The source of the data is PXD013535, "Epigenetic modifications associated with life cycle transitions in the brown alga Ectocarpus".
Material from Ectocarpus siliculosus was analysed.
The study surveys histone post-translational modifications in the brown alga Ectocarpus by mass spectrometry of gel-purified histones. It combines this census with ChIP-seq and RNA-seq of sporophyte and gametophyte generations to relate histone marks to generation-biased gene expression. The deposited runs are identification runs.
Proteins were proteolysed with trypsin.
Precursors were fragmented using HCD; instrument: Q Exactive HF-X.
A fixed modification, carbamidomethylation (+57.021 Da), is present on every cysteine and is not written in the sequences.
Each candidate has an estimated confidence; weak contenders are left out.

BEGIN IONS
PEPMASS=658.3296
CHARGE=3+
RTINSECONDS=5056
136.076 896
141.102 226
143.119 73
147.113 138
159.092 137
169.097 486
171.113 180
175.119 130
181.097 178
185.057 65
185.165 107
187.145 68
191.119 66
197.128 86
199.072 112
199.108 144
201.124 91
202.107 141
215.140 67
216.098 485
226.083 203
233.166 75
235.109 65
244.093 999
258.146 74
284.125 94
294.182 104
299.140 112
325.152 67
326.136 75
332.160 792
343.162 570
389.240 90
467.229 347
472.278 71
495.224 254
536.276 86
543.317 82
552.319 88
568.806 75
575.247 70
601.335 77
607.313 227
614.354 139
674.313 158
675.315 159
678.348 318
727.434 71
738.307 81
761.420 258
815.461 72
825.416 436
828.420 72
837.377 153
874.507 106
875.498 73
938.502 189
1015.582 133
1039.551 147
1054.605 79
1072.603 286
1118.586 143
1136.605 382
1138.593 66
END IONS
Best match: NEVPAYYPTLFAAM(ox)LEK (99%)
Mods: oxidation on M14 | Formula: C92H137N19O27S | Calculated mass: 1971.9652 Da | Precursor error: +0.9 ppm | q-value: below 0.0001 | Taxon: Ectocarpus siliculosus
Peak assignments:
136.076	imm Y
141.102	int(PA-CO)
147.113	y(1)
169.097	int(PA)
171.113	int(PT-CO)
181.097	int(PT-H2O)
187.145	int(TL-CO)
197.128	int(VP)
199.108	int(PT)
215.140	int(TL)
216.098	a(2)
226.083	b(2)-H2O
235.109	int(AY)
244.093	b(2)
258.146	y(2)-H2O
325.152	b(3)-H2O
326.136	b(3)-NH3
332.160	int(PAY)
343.162	b(3)
389.240	y(3)
472.278	y(4)-CH4SO
495.224	int(PAYY)
536.276	y(4)
543.317	y(5)-CH4SO
568.806	y(10)(2+)
601.335	int(PTLFAA)
607.313	y(5)
614.354	y(6)-CH4SO
674.313	b(6)
678.348	y(6)
761.420	y(7)-CH4SO
825.416	y(7)
837.377	b(7)
874.507	y(8)-CH4SO
938.502	y(8)
1039.551	y(9)
1072.603	y(10)-CH4SO
1118.586	y(10)-H2O
1136.605	y(10)